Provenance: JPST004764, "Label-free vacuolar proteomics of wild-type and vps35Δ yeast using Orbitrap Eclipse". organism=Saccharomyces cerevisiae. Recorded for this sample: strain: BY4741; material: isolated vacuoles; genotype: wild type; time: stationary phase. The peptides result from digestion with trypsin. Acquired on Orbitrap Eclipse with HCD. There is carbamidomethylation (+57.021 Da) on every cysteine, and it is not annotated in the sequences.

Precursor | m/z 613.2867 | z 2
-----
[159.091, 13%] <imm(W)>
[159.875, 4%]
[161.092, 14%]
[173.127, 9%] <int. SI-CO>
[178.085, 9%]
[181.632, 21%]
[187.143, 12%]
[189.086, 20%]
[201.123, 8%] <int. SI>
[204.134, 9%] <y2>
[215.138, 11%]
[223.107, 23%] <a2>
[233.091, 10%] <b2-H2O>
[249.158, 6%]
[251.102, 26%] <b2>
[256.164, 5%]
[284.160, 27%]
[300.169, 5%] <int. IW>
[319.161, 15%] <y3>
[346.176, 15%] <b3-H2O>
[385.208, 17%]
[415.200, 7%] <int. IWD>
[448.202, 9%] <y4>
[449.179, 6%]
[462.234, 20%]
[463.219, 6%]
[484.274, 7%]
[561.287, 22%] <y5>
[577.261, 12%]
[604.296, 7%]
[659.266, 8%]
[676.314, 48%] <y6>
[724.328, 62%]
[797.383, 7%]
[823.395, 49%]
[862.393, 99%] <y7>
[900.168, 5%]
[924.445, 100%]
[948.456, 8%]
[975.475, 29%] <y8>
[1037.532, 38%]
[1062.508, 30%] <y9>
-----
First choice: YSIWDIEDGK
Probability correct: 99%
Modifications: none
Mass error: -6.1 ppm
Matched intensity: 44%
Backbone bonds with an ion: 8 of 9
From protein: Signal peptidase complex subunit 3 (SPC3, Q12133)
Protein's organism: Saccharomyces cerevisiae
Observed mass: 1224.559 Da
Order not fixed by the main ion series: G9-K10
Probable co-eluting peptide: STITVFDWEK, 2+, precursor 613.31. Ions: 189.09 b2 | 462.23 y3 | 577.26 y4 | 724.33 y5 | 823.40 y6 | 924.45 y7 | 1037.53 y8